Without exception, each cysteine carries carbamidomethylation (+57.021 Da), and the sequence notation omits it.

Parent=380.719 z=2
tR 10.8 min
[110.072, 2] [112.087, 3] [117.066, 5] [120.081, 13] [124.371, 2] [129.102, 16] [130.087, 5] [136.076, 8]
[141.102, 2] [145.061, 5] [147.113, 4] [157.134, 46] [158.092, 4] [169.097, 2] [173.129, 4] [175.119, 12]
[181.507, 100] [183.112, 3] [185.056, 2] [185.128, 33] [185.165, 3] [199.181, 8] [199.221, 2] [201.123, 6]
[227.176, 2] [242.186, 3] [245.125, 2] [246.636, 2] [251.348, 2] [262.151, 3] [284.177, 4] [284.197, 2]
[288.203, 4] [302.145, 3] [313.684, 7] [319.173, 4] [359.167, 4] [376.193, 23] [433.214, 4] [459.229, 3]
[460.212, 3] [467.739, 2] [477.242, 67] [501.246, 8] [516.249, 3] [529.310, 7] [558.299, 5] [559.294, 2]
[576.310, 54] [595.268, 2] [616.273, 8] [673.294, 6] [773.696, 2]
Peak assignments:
y1 +R 175.119
y3 +SG 319.173
y4 +G 376.193
y5 +T 477.242
y6 +V 576.310
b2 +AL 185.128
b3 +V 284.197
y1-NH3 158.092
y3-NH3 302.145
y4-NH3 359.167
y5-H2O 459.229
y5-NH3 460.212
y6-H2O 558.299
a2 157.134
GS-CO internal 117.066
GS internal 145.061
VT-CO internal 173.129
VT-H2O internal 183.112
VT internal 201.123
imm(R-NH3) 112.087
Best candidate: ALVTGSGR [very likely, 95%]
Molecular formula: C31H57N11O11
Matched intensity: 55%
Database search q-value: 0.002
Specificity: one end was not made by the enzyme
Order taken from the database: A1-L2, S6-G7

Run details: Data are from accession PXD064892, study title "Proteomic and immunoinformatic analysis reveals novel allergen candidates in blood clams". Protease used: trypsin. The instrument was Orbitrap Exploris 240.